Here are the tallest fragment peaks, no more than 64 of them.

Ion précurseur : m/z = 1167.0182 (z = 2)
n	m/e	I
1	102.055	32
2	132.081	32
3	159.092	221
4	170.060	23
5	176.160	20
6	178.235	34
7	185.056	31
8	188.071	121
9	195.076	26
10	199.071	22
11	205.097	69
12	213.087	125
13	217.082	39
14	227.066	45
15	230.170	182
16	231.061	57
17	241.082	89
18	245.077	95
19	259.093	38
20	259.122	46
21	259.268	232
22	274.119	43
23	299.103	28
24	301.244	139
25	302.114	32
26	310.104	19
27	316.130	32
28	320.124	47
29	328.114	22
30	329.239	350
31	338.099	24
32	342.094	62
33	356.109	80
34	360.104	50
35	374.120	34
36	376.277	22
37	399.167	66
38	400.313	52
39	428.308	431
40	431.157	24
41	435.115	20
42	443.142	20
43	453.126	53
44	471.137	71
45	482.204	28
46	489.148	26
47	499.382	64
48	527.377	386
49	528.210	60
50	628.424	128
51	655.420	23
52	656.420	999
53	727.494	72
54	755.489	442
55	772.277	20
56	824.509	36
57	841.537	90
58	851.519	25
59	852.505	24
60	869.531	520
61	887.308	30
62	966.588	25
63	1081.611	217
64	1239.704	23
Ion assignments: y1 = 205.097, y2 = 320.124, b1 = 329.239, b2 = 428.308, b3 = 527.377, b4 = 656.420, b5 = 755.489, b6 = 869.531, b7 = 966.588, b8 = 1081.611, y2-18 = 302.114, y3-18 = 431.157, b6-18 = 851.519, b6-17 = 852.505, a1 = 301.244, a2 = 400.313, a3 = 499.382, a4 = 628.424, a5 = 727.494, a6 = 841.537, PD internal = 213.087, ED-28 internal = 217.082, ED-18 internal = 227.066, DD internal = 231.061, EE-18 internal = 241.082, ED internal = 245.077, EE internal = 259.093, WE internal = 316.130, EDD-18 internal = 342.094, EED-18 internal = 356.109, EDD internal = 360.104, EED internal = 374.120, PDW internal = 399.167, EEDD internal = 489.148, PDWE internal = 528.210, PDWEED internal = 772.277, immonium E = 102.055, immonium W = 159.092, cleaved tag = 230.170
Candidate sequences:
1. [TMT6plex]-VVVEVNPDWEEDDEEDW (0.99)
Modified residues: a TMT 6/10/11-plex tag on the N-terminus
Calculated monoisotopic mass: 2332.0222 Da
Share of listed intensity explained: 84%
Backbone bonds with an ion: 10 of 16
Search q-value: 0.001
Organism: Bacillus subtilis
Specificity: one end was not made by the enzyme
Stretches of unproven order: W9-E15

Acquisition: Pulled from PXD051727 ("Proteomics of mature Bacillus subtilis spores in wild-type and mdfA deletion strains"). The sample was obtained from Bacillus subtilis PY79. Recorded for this sample: strain: PY79; material: mature spores; extract: high pH reversed-phase peptide fraction; fraction: 1. Protein cleavage by trypsin. Source instrument: Orbitrap Fusion.